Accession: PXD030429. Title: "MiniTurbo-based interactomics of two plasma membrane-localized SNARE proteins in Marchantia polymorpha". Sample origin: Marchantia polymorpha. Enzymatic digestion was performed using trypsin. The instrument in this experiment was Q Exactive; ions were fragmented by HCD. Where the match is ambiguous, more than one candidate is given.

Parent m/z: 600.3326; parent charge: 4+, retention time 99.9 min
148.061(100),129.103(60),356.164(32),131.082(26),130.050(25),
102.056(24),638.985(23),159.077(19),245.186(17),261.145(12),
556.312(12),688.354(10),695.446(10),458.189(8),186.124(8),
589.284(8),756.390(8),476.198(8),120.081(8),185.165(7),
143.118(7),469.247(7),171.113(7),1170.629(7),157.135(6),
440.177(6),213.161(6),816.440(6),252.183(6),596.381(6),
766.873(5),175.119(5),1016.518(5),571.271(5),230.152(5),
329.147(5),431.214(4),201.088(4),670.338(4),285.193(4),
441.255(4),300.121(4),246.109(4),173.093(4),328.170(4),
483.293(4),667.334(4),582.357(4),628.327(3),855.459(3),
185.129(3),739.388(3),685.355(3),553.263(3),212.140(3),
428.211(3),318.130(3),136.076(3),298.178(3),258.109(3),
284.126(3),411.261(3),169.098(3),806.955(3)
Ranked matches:
1. SASTEIVGKPTVLVAEKLGEAGLE (prob. 0.90)
Calculated monoisotopic mass: 2397.3003 Da
Mass error: +0.4 ppm
Bond coverage: 10 of 23
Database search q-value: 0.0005
Species: Marchantia polymorpha
Termini: one end was not made by the enzyme
Ion assignments:
148.061 y1
131.082 a2
130.050 y1-H2O
102.056 immonium E
159.077 b2
261.145 y2
688.354 b7
458.189 b5-H2O
186.124 int. GK
589.284 b6
476.198 b5
185.165 int. IV-CO
143.118 int. VA-CO
171.113 int. VA
1170.629 b12
213.161 int. IV
816.440 y8
1016.518 y10
571.271 b6-H2O
329.147 b4-H2O
431.214 int. STEI
201.088 int. AE
670.338 b7-H2O
285.193 int. VGK
300.121 int. STE-H2O
246.109 b3
173.093 int. AE-CO
855.459 b9-H2O
318.130 int. STE
298.178 int. PTV
258.109 int. GEA
411.261 int. PTVL